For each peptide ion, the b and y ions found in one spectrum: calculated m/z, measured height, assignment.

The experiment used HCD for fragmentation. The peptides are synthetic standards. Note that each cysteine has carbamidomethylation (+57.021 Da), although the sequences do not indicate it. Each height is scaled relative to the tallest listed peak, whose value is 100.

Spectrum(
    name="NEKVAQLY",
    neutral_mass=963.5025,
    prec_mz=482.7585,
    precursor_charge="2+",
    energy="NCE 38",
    mz_array=np.array([182.081, 244.093, 271.650, 295.165, 335.680, 372.188, 423.224, 471.256, 542.293, 670.352, 721.424, 783.436]),
    intensity_array=np.array([100, 18, 1, 19, 1, 12, 1, 23, 15, 13, 3, 2]),
    label=["y1", "b2", "b5++", "y2", "b6++", "b3", "y3", "b4", "b5", "b6", "y6", "b7"]
)

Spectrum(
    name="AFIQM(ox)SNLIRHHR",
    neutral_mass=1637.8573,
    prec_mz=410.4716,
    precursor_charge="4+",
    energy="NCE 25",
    mz_array=np.array([175.119, 219.113, 225.122, 277.840, 303.173, 312.178, 332.197, 359.715, 393.877, 416.257, 436.563, 449.237, 460.255, 473.278, 474.258, 516.794, 523.281, 590.312, 607.291, 654.341, 710.883]),
    intensity_array=np.array([18, 37, 7, 1, 4, 3, 6, 22, 4, 31, 32, 4, 5, 27, 48, 57, 7, 100, 3, 90, 4]),
    label=["y1", "b2", "y3++", "y6+++", "y4++", "y2", "b3", "y5++", "y9+++", "y6++", "y10+++", "y3", "b4", "y7++", "y11+++", "y8++", "y12+++", "y9++", "b5", "y10++", "y11++"]
)

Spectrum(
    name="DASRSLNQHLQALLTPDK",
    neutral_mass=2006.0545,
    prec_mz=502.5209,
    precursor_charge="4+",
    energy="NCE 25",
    mz_array=np.array([147.113, 180.100, 187.071, 230.624, 262.140, 287.166, 359.193, 417.546, 441.225, 460.240, 505.244, 550.297, 561.786, 573.324, 578.660, 607.671, 625.815, 631.350, 661.334, 686.408, 689.378, 717.876, 757.445, 774.418, 885.504]),
    intensity_array=np.array([3, 2, 5, 3, 4, 2, 34, 6, 3, 29, 3, 5, 6, 28, 1, 45, 29, 4, 100, 3, 5, 40, 2, 10, 1]),
    label=["y1", "y3++", "b2", "y4++", "y2", "y5++", "y3", "b11+++", "b12+++", "y4", "b9++", "b15+++", "b10++", "y5", "y15+++", "y16+++", "b11++", "y17+++", "b12++", "y6", "y12++", "b13++", "y7", "b14++", "y8"]
)

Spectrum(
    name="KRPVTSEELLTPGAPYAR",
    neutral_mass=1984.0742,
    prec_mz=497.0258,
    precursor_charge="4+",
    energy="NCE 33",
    mz_array=np.array([175.119, 246.156, 253.640, 285.203, 289.158, 335.206, 366.195, 399.727, 409.219, 416.719, 418.907, 464.248, 481.325, 506.272, 520.790, 526.295, 577.332, 582.372, 594.325, 627.856, 634.331, 669.404, 704.893, 731.383, 798.447, 832.431, 927.489, 1040.573, 1153.658]),
    intensity_array=np.array([36, 7, 49, 5, 3, 1, 88, 6, 22, 4, 4, 47, 5, 100, 66, 1, 34, 3, 1, 11, 50, 1, 2, 65, 4, 3, 16, 13, 3]),
    label=["y1", "y2", "y4++", "b2", "y5++", "b6++", "y7++", "b7++", "y3", "y8++", "b11+++", "b8++", "b4", "y4", "b9++", "b15+++", "b10++", "b5", "y11++", "b11++", "y6", "b6", "b13++", "y7", "b7", "y8", "b8", "b9", "b10"]
)

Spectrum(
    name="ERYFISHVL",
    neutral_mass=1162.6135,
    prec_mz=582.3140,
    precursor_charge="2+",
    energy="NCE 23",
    mz_array=np.array([231.170, 368.229, 455.261, 467.233, 516.767, 517.793, 568.345, 596.283, 709.367, 796.399, 878.477, 933.458]),
    intensity_array=np.array([8, 4, 5, 97, 100, 7, 1, 1, 7, 14, 1, 16]),
    label=["y2", "y3", "y4", "b7++", "b8++", "y8++", "y5", "b4", "b5", "b6", "y7", "b7"]
)

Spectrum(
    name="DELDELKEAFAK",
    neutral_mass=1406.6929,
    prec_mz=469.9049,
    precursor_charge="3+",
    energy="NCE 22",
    mz_array=np.array([245.077, 347.200, 358.161, 403.742, 436.255, 468.263, 525.777, 565.298, 582.319, 646.840]),
    intensity_array=np.array([22, 1, 2, 5, 1, 4, 30, 3, 100, 4]),
    label=["b2", "y6++", "b3", "y7++", "y4", "y8++", "y9++", "y5", "y10++", "y11++"]
)

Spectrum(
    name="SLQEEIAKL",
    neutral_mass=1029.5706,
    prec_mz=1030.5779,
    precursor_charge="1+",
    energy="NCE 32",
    mz_array=np.array([201.123, 260.197, 329.182, 331.234, 444.318, 458.225, 573.361, 587.267, 700.351, 702.403, 771.388, 830.462, 899.483]),
    intensity_array=np.array([15, 24, 34, 21, 19, 50, 14, 100, 32, 10, 17, 6, 3]),
    label=["b2", "y2", "b3", "y3", "y4", "b4", "y5", "b5", "b6", "y6", "b7", "y7", "b8"]
)

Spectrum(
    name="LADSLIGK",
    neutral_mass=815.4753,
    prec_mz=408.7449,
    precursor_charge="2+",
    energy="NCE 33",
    mz_array=np.array([147.113, 185.128, 204.134, 300.155, 317.218, 387.187, 430.302, 500.271, 517.334, 632.361, 703.398]),
    intensity_array=np.array([28, 41, 96, 7, 75, 35, 12, 8, 37, 78, 100]),
    label=["y1", "b2", "y2", "b3", "y3", "b4", "y4", "b5", "y5", "y6", "y7"]
)

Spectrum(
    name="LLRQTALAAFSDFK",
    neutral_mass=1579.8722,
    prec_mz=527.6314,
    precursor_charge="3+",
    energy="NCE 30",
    mz_array=np.array([147.113, 227.175, 294.181, 306.695, 322.158, 342.214, 357.676, 383.277, 398.756, 409.208, 434.274, 496.240, 511.335, 612.383, 643.309, 677.859, 683.420, 714.346, 734.401, 785.383, 796.504, 867.541, 898.467, 938.578, 969.504]),
    intensity_array=np.array([8, 100, 40, 6, 6, 19, 2, 7, 7, 10, 3, 33, 5, 12, 61, 6, 99, 73, 4, 78, 39, 19, 25, 11, 2]),
    label=["y1", "b2", "y2", "b5++", "y5++", "b6++", "y6++", "b3", "b7++", "y3", "b8++", "y4", "b4", "b5", "y5", "y12++", "b6", "y6", "y13++", "y7", "b7", "b8", "y8", "b9", "y9"]
)

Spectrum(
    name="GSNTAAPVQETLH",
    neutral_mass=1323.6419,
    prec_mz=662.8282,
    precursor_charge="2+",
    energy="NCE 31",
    mz_array=np.array([145.061, 156.077, 259.104, 269.161, 360.151, 370.208, 412.219, 431.188, 499.251, 502.226, 627.310, 823.431, 894.468, 965.505, 1066.553, 1169.580]),
    intensity_array=np.array([3, 39, 4, 3, 10, 7, 8, 6, 7, 7, 9, 100, 54, 27, 8, 5]),
    label=["b2", "y1", "b3", "y2", "b4", "y3", "y7++", "b5", "y4", "b6", "y5", "y7", "y8", "y9", "y10", "b12"]
)

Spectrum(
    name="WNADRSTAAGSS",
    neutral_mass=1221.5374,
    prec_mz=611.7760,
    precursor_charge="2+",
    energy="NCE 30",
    mz_array=np.array([106.050, 193.082, 250.103, 301.130, 321.140, 372.167, 392.178, 451.709, 487.228, 515.739, 559.255, 736.358, 831.374, 851.385, 902.411, 922.422, 973.449, 1030.470, 1036.465, 1117.502]),
    intensity_array=np.array([32, 90, 23, 35, 18, 6, 6, 16, 9, 19, 7, 7, 23, 27, 63, 100, 83, 81, 67, 12]),
    label=["y1", "y2", "y3", "b2", "y4", "b3", "y5", "b8++", "b9++", "b10++", "b11++", "y8", "b7", "y9", "b8", "y10", "b9", "b10", "y11", "b11"]
)

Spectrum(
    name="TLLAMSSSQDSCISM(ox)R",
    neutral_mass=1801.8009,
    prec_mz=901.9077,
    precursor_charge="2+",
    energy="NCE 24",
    mz_array=np.array([175.119, 215.139, 322.154, 328.223, 399.260, 409.186, 530.301, 617.333, 682.301, 702.781, 738.300, 769.333, 794.842, 884.360, 1012.419, 1034.482, 1099.451, 1186.483, 1273.515, 1404.555, 1475.592]),
    intensity_array=np.array([10, 33, 10, 48, 57, 67, 19, 19, 10, 24, 29, 33, 52, 48, 33, 10, 48, 62, 100, 43, 10]),
    label=["y1", "b2", "y2", "b3", "b4", "y3", "b5", "b6", "y5", "y12++", "y13++", "y6", "y14++", "y7", "y8", "b10", "y9", "y10", "y11", "y12", "y13"]
)

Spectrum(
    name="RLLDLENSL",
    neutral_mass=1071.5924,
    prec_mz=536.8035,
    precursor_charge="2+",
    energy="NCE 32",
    mz_array=np.array([132.102, 219.134, 270.192, 333.177, 370.719, 383.277, 471.256, 498.303, 611.388, 740.430, 854.473, 941.505]),
    intensity_array=np.array([20, 30, 4, 3, 2, 15, 8, 67, 58, 100, 62, 20]),
    label=["y1", "y2", "b2", "y3", "b6++", "b3", "b8++", "b4", "b5", "b6", "b7", "b8"]
)

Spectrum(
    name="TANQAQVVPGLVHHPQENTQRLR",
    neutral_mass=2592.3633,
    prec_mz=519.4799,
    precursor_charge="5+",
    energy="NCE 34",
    mz_array=np.array([173.092, 175.119, 287.135, 288.203, 381.207, 394.230, 415.194, 426.894, 458.752, 472.580, 486.231, 505.603, 522.781, 543.297, 562.305, 571.307, 594.655, 614.289, 627.678, 639.837, 708.366, 713.358, 757.900, 787.453, 814.442, 842.953, 891.480, 1141.607]),
    intensity_array=np.array([3, 6, 1, 2, 4, 5, 9, 4, 1, 9, 10, 5, 2, 5, 23, 71, 100, 20, 2, 46, 49, 17, 14, 1, 4, 15, 6, 4]),
    label=["b2", "y1", "b3", "y2", "y9+++", "y6++", "b4", "y10+++", "y7++", "y11+++", "b5", "y12+++", "y8++", "y13+++", "y14+++", "y9++", "y15+++", "b6", "y16+++", "y10++", "y11++", "b7", "y12++", "y6", "y13++", "y14++", "y15++", "y9"]
)